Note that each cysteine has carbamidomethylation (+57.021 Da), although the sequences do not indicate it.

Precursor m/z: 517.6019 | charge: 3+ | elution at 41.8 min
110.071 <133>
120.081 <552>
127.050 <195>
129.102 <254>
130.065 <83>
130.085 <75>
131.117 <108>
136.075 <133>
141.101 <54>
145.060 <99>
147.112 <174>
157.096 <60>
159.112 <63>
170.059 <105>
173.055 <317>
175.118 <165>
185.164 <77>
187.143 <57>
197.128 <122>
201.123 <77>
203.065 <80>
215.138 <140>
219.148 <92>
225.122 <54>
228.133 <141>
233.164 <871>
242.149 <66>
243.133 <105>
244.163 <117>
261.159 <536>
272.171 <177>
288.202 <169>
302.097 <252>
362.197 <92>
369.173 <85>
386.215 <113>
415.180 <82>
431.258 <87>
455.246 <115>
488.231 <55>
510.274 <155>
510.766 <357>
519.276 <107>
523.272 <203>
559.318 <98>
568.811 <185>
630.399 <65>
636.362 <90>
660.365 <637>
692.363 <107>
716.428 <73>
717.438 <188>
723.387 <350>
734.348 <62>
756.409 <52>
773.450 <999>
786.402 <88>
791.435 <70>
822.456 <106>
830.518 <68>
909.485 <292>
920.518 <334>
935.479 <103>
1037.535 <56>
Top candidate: GDELVQSVSLHNPR, 0.99
Modifications: none; Chemical formula: C65H107N21O23; Mass error: -0.6 ppm; Share of listed intensity explained: 30%; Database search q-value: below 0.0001; Organism: Nasonia vitripennis; Precursor neutral mass: 1549.784 Da; Order taken from the database: G1-D2, S9-L10
Explained peaks:
510.77	y9-NH3++
723.39	y6+
173.06	b2+
909.49	y8+
302.10	b3+
523.27	y4+
568.81	y10++
272.17	y2+
175.12	y1+
510.27	y9-H2O++
110.07	immonium H
455.25	y8++
386.22	y3+
519.28	y9++
822.46	y7+
145.06	a2+
362.20	y6++
415.18	b4+
1037.54	y9+
Probably mixed in: IFITQQGVK, 2+, precursor 517.31. Ions: y1+ 147.11, b2+ 261.16, y4+ 431.26, y5+ 559.32, y6+ 660.37, y7+ 773.45, y8+ 920.52

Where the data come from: Organism: Nasonia vitripennis. Digest: trypsin. The mass spectrometer used for acquisition was Q Exactive HF.